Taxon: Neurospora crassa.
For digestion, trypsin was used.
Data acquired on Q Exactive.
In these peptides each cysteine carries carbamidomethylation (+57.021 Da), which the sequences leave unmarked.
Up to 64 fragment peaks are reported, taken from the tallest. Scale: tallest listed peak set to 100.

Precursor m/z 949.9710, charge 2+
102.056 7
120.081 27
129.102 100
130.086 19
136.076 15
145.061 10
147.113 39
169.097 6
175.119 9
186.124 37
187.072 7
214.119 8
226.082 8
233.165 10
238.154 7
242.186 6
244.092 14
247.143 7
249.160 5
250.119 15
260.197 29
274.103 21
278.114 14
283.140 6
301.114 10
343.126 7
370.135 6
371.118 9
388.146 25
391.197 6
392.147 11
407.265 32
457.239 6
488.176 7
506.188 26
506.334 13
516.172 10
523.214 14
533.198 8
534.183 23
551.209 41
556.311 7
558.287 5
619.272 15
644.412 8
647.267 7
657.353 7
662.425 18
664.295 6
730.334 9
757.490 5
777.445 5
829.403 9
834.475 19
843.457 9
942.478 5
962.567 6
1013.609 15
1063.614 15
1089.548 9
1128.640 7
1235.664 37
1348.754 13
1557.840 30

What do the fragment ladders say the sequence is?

Taking the precursor at m/z 949.9710 with its charge of 2+, we get a neutral mass of 1897.927 Da.

Starting from water plus a proton (19.018), the y series reads from the C-terminus:
y1 147.113: +128.095 = K
y2 260.197: +113.084 = L/I
y3 407.265: +147.068 = F
y4 506.334: +99.069 = V
y 662.425: +156.091 = a gap, perhaps R, or G + V
y 777.445: +115.020 = D
y 834.475: +57.030 = G
y 962.567: +128.092 = K
y 1063.614: +101.047 = T
y 1235.664: +172.050 = a gap, perhaps D + G
y 1348.754: +113.090 = L/I
The gap from the last y ion to the whole peptide (MH+) is 550.18, which corresponds to an unresolved gap

b series, read from the N-terminus, starting from a proton (1.007):
b2 145.061: +144.054 = a gap, perhaps G + S
b3 274.103: +129.042 = E
b4 388.146: +114.043 = N
b5 551.209: +163.063 = Y
b6 664.295: +113.086 = L/I

What the steps support is {144.054}ENYL{172.050}TKGD{156.091}VFLK; they leave the rest open. L is written for L/I.

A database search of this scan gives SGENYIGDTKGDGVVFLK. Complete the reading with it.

SG weighs 144.053, for the gap of 144.054.
GD weighs 172.048, for the gap of 172.050.
GV weighs 156.090, for the gap of 156.091.
Its calculated mass is 1897.942 Da, and the precursor gives 1897.927.

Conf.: 0.90
Fragment assignments:
102.056  imm. E
120.081  imm. F
129.102  y1-H2O
130.086  y1-NH3
136.076  imm. Y
145.061  b2
147.113  y1
186.124  int KG
187.072  int GE
226.082  int EN-H2O
242.186  y2-H2O
244.092  int EN
247.143  int VF
250.119  int NY-CO
260.197  y2
274.103  b3
278.114  int NY
301.114  int GEN
370.135  b4-H2O
371.118  b4-NH3
388.146  b4
391.197  int NYI
407.265  y3
506.334  y4
523.214  a5
533.198  b5-H2O
534.183  b5-NH3
551.209  b5
619.272  b12^2
647.267  b6-NH3
662.425  y6
664.295  b6
777.445  y7
834.475  y8
962.567  y9
1063.614  y10
1235.664  y12
1348.754  y13